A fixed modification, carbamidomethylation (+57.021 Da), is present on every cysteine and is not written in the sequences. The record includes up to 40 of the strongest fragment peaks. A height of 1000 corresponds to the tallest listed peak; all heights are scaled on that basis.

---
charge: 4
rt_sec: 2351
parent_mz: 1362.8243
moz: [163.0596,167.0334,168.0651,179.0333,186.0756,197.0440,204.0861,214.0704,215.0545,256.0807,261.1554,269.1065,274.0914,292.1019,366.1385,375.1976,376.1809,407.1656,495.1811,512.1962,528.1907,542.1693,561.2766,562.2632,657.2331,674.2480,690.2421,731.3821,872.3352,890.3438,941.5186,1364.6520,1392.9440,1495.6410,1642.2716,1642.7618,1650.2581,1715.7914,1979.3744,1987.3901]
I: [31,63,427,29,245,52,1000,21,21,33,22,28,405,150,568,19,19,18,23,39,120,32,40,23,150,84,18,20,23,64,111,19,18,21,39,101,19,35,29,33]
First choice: not identified
Observed mass: 5447.268 Da

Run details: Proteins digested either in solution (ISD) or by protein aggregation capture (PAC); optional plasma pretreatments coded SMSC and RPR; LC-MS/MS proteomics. Proteins were subjected to digestion with trypsin. Spectra were acquired by HCD fragmentation.